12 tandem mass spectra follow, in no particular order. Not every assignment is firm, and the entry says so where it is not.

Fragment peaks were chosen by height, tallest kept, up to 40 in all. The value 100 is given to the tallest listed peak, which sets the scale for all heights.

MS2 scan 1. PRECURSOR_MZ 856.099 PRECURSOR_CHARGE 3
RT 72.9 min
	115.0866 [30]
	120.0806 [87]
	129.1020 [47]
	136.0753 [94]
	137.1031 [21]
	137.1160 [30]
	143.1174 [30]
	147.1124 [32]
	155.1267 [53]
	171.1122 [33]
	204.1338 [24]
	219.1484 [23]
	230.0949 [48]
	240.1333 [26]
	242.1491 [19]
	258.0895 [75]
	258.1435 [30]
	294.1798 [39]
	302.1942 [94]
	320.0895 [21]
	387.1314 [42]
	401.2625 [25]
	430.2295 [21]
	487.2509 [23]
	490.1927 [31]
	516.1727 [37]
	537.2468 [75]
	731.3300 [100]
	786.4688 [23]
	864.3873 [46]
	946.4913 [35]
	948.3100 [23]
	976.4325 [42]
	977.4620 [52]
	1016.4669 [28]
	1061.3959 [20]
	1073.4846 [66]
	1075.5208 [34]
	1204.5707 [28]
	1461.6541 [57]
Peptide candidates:
1. LGSLVDEFKELVYPPDYNPE[+57.0215]GK [unlikely]
2. LGSLVDEFKELVYPPD[+57.0215]YNPEGK [unlikely]
Identified fragments (first sequence): y1 at 147.1124, y2 at 204.1338, y4 at 487.2509, y8 at 976.4325, y9 at 1073.4846, y9^2 at 537.2468, b2 at 171.1122, b3 at 258.1435, y1-H2O at 129.1020, b3-H2O at 240.1333, a2 at 143.1174, internal-PDYN at 490.1927, F immonium at 120.0806, Y immonium at 136.0753

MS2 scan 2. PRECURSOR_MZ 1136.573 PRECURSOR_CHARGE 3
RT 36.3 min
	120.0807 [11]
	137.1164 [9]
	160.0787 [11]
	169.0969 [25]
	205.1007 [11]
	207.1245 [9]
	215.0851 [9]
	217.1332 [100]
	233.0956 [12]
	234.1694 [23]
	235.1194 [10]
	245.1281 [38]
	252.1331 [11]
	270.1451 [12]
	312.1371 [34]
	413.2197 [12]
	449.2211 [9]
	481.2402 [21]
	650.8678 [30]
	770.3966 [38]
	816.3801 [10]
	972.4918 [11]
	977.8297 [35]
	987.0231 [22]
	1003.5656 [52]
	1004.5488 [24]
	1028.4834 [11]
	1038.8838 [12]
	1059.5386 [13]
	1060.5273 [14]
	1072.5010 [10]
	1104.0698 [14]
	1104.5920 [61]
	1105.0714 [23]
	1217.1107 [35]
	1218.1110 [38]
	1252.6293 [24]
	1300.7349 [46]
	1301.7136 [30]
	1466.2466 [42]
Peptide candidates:
1. MTPFPATSAAPEPHPSTSTAQPVTPK[+8.0142]PTSQATR[+10.0083] [probable]
Identified fragments: y7 at 770.3966, y9 at 1003.5656, y10 at 1104.5920, y12 at 1300.7349, y12^2 at 650.8678, y19^2 at 987.0231, y21^2 at 1104.0698, y23^2 at 1217.1107, y24^2 at 1252.6293, y29^2 at 1466.2466, b2 at 233.0956, b11 at 1072.5010, b2-H2O at 215.0851, b3-H2O at 312.1371, a2 at 205.1007, internal-PA at 169.0969, internal-PH-CO at 207.1245, internal-PF-CO at 217.1332, internal-PK[+8.0142] at 234.1694, internal-PH at 235.1194, internal-PF at 245.1281, internal-PAT-H2O at 252.1331, internal-PAT at 270.1451, F immonium at 120.0807

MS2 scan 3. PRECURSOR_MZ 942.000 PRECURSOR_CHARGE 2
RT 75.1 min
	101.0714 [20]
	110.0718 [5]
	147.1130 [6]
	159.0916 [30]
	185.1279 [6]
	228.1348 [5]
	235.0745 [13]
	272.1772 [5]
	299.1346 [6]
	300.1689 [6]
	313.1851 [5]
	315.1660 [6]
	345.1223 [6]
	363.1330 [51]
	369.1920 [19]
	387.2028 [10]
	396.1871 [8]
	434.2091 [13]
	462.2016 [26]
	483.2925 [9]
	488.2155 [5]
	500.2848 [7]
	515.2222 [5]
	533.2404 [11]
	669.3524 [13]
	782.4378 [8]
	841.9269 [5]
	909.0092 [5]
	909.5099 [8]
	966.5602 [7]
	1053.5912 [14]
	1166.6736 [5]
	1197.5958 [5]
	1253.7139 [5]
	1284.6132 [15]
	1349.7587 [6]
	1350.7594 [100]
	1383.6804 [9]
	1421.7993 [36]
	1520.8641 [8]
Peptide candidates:
1. M[+15.9949]SQVAPSLSALIGEAVGAR[+10.0083] [confident]
Identified fragments: y1 at 185.1279, y3 at 313.1851, y5 at 483.2925, y7 at 669.3524, y8 at 782.4378, y10 at 966.5602, y11 at 1053.5912, y12 at 1166.6736, y13 at 1253.7139, y14 at 1350.7594, y15 at 1421.7993, y16 at 1520.8641, b2 at 235.0745, b3 at 363.1330, b4 at 462.2016, b5 at 533.2404, b3-CH4SO at 299.1346, b3-H2O at 345.1223, b14-NH3 at 1383.6804, a4 at 434.2091, internal-QV at 228.1348, internal-SQV at 315.1660, Q immonium at 101.0714

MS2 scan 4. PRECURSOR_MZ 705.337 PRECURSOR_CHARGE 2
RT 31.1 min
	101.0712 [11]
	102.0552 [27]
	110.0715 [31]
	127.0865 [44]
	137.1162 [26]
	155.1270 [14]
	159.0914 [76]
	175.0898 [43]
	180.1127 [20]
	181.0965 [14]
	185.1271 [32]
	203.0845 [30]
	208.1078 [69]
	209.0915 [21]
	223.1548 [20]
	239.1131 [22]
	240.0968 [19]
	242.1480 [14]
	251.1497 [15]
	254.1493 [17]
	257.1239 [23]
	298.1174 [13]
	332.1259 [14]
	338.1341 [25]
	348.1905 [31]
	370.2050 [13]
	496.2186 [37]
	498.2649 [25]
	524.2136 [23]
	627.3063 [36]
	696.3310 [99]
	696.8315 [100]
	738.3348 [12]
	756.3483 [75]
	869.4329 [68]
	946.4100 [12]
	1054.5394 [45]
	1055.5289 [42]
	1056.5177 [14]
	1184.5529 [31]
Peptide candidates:
1. QPEWLEEQQGR[+10.0083] [confident]
Identified fragments: y1 at 185.1271, y2 at 242.1480, y3 at 370.2050, y4 at 498.2649, y5 at 627.3063, y6 at 756.3483, y7 at 869.4329, y9 at 1184.5529, y6-H2O at 738.3348, b2-H2O at 208.1078, b2-NH3 at 209.0915, b3-NH3 at 338.1341, b4-NH3 at 524.2136, a1 at 101.0712, precursor-H2O^2 at 696.3310, internal-QQ at 257.1239, E immonium at 102.0552, W immonium at 159.0914, precursor-H2O^2 isotope at 696.8315

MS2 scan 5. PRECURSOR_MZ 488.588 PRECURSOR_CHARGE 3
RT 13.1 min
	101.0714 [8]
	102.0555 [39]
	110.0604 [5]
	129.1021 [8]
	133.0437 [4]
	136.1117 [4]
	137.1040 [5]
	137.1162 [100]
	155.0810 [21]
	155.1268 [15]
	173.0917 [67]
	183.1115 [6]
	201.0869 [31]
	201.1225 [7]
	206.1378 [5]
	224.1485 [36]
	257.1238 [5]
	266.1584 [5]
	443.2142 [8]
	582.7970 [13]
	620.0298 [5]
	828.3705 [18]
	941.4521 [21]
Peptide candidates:
1. AEVSK[+8.0142]LEQQC[+57.0215]QK[+8.0142] [confident]
Identified fragments: y1 at 155.1268, y3 at 443.2142, y6 at 828.3705, y7 at 941.4521, y9^2 at 582.7970, b2 at 201.0869, y1-H2O at 137.1162, y2-NH3 at 266.1584, a2 at 173.0917, internal-SK[+8.0142]-H2O at 206.1378, internal-SK[+8.0142] at 224.1485, internal-QQ at 257.1238, Q immonium at 101.0714, E immonium at 102.0555, C(cam) immonium at 133.0437

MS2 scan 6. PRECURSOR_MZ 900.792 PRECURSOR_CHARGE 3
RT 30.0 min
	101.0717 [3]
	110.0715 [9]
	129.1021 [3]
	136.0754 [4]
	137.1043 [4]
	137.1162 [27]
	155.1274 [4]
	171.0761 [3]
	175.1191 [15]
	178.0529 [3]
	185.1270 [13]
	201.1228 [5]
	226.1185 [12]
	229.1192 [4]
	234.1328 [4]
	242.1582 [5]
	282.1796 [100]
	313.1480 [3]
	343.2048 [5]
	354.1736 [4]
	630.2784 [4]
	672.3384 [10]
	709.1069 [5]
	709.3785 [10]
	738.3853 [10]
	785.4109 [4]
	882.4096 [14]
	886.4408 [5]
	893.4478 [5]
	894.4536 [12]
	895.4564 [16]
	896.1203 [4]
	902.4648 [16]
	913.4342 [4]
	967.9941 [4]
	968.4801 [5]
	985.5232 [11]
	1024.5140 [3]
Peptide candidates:
1. IDTGENK[+8.0142]FPGSAPQQHSILSNQTSK[+8.0142] [probable]
Identified fragments: y1 at 155.1274, y2 at 242.1582, y3 at 343.2048, y6 at 672.3384, y7 at 785.4109, y9 at 985.5232, y13^2 at 738.3853, y17^2 at 894.4536, y18^2 at 967.9941, b2 at 229.1192, b6 at 630.2784, b8 at 913.4342, y1-H2O at 137.1162, b8-H2O at 895.4564, a2 at 201.1228, internal-PGSA at 313.1480, internal-PQQ at 354.1736, Q immonium at 101.0717, H immonium at 110.0715

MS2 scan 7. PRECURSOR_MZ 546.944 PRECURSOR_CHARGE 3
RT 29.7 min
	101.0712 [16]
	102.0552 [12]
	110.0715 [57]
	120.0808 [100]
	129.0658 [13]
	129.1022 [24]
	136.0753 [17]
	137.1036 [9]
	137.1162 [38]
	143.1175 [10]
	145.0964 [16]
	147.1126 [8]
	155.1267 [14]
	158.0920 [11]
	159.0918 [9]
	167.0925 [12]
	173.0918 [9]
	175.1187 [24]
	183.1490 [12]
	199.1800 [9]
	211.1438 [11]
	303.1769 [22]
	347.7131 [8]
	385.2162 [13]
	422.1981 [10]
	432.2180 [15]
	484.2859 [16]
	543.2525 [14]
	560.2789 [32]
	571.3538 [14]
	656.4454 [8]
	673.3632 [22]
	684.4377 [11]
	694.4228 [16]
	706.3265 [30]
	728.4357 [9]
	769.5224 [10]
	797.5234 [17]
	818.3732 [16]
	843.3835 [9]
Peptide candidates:
1. TNDEDK[+8.0142]SFPIVTEK[+8.0142] [likely]
Identified fragments: y1 at 155.1267, y3 at 385.2162, y4 at 484.2859, y6 at 694.4228, y6^2 at 347.7131, y1-H2O at 137.1162, E immonium at 102.0552, F immonium at 120.0808

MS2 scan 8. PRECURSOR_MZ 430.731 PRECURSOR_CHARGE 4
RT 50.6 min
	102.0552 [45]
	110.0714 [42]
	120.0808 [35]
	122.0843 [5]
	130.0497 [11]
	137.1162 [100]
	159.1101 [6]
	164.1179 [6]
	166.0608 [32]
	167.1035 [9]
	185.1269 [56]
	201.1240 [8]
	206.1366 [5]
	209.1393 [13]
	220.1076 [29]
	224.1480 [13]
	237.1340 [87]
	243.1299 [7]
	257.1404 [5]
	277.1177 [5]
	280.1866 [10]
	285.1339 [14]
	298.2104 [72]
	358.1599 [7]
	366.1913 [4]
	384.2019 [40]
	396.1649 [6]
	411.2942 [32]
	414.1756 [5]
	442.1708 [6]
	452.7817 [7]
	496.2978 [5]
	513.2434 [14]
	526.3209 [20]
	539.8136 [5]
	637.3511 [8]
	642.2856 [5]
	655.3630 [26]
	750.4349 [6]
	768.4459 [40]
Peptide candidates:
1. VHFEESSK[+8.0142]LEDLLR[+10.0083] [confident]
Identified fragments: y1 at 185.1269, y2 at 298.2104, y3 at 411.2942, y4 at 526.3209, y5 at 655.3630, y6 at 768.4459, y7^2 at 452.7817, y8^2 at 496.2978, y9^2 at 539.8136, b2 at 237.1340, b3 at 384.2019, b4 at 513.2434, b5 at 642.2856, y5-H2O at 637.3511, y6-H2O at 750.4349, b3-H2O at 366.1913, a2 at 209.1393, internal-SK[+8.0142]-H2O at 206.1366, internal-SK[+8.0142] at 224.1480, internal-HF-CO at 257.1404, internal-FE at 277.1177, internal-HF at 285.1339, internal-LED at 358.1599, internal-HFE-H2O at 396.1649, internal-HFE at 414.1756, E immonium at 102.0552, H immonium at 110.0714, F immonium at 120.0808

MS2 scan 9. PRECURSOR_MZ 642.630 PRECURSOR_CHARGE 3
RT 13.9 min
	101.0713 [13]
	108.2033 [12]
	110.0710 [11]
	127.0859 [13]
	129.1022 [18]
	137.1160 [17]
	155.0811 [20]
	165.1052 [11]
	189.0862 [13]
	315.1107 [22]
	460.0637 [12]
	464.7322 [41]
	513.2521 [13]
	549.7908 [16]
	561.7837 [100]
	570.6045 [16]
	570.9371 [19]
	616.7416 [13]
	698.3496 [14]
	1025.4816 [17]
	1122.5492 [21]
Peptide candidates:
1. DTPGC[+57.0215]ATTPPH[+57.0215]SQASSVR [unlikely]
Identified fragments: y8^2 at 464.7322, y9^2 at 513.2521, y10 at 1122.5492, y10^2 at 561.7837, y13^2 at 698.3496, y16^3 at 570.6045, a2 at 189.0862, internal-PG-CO at 127.0859, internal-PG at 155.0811, internal-PGC[+57.0215] at 315.1107, Q immonium at 101.0713, H immonium at 110.0710, y16^3 isotope at 570.9371

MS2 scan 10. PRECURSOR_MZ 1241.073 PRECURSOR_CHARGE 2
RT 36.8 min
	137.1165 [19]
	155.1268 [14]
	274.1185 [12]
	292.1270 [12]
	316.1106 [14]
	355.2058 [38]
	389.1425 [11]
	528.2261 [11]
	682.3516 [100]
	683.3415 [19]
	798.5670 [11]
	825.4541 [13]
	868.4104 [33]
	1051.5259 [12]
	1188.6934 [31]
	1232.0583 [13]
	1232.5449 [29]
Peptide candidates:
1. QYDEALNK[+8.0142]QDWVDGEPTEAEK[+8.0142] [probable]
Identified fragments: y1 at 155.1268, y3 at 355.2058, y6 at 682.3516, y8 at 868.4104, b2 at 292.1270, y1-H2O at 137.1165, b2-H2O at 274.1185, b3-H2O at 389.1425, precursor-H2O^2 at 1232.0583, precursor-NH3^2 at 1232.5449, internal-DEA at 316.1106, internal-PTEAE at 528.2261

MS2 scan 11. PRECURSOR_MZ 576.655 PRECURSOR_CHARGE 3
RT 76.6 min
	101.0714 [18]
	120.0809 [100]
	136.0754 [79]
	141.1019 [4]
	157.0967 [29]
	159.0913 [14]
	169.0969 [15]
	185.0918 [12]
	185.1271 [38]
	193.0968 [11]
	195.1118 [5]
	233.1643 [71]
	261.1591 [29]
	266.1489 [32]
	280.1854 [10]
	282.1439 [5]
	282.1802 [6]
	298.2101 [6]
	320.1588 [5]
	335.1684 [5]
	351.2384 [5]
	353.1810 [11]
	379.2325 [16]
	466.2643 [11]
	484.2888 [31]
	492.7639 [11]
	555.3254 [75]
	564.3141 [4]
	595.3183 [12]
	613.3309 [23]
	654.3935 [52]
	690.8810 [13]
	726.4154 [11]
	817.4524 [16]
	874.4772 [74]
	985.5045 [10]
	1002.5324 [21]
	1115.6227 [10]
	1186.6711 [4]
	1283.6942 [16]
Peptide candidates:
1. FLSPPALQGYVAWLR[+10.0083] [confident]
Identified fragments: y1 at 185.1271, y2 at 298.2101, y3 at 484.2888, y4 at 555.3254, y5 at 654.3935, y6 at 817.4524, y7 at 874.4772, y8 at 1002.5324, y9 at 1115.6227, y12^2 at 690.8810, b2 at 261.1591, b6 at 613.3309, b7 at 726.4154, y8-NH3 at 985.5045, b6-H2O at 595.3183, a2 at 233.1643, internal-PA-CO at 141.1019, internal-SP-CO at 157.0967, internal-PA at 169.0969, internal-SP at 185.0918, internal-PP at 195.1118, internal-PPA at 266.1489, internal-SPP at 282.1439, internal-PAL at 282.1802, internal-GYV at 320.1588, internal-SPPA at 353.1810, internal-PPAL at 379.2325, internal-PPALQG at 564.3141, Q immonium at 101.0714, F immonium at 120.0809, Y immonium at 136.0754, W immonium at 159.0913

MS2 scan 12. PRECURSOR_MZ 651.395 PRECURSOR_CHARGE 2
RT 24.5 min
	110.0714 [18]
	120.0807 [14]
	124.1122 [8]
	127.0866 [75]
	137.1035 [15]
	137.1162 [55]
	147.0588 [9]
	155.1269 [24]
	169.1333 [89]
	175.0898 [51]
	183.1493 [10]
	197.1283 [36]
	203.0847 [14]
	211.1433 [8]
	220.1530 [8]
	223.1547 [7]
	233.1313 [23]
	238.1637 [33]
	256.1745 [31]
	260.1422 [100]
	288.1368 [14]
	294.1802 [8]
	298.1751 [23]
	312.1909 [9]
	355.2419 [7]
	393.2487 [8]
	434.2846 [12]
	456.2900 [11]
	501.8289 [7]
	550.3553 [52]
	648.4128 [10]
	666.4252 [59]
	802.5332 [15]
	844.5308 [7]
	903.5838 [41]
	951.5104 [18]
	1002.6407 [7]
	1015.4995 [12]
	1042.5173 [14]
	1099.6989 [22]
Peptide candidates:
1. AMPVTK[+8.0142]PITVTK[+8.0142] [confident]
Identified fragments: y1 at 155.1269, y2 at 256.1745, y3 at 355.2419, y4 at 456.2900, y6 at 666.4252, y7 at 802.5332, y8 at 903.5838, y9^2 at 501.8289, y10 at 1099.6989, y10^2 at 550.3553, b2 at 203.0847, y1-H2O at 137.1162, y2-H2O at 238.1637, y6-H2O at 648.4128, a2 at 175.0898, internal-PIT-H2O at 294.1802, internal-PVT at 298.1751, internal-PIT at 312.1909, internal-PVTK[+8.0142] at 434.2846

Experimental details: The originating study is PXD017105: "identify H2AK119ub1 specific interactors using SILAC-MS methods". Organism: Homo sapiens. Sample conditions: strain: HEK293T; material: nuclear extract pull-down; extract: mononucleosome pull-down, in-gel digest; bait: H2AK119ub1 mononucleosome and unmodified H2A mononucleosome mixed. The proteins had been digested by trypsin. The fragmentation method was HCD, and the measurements were made on Q Exactive.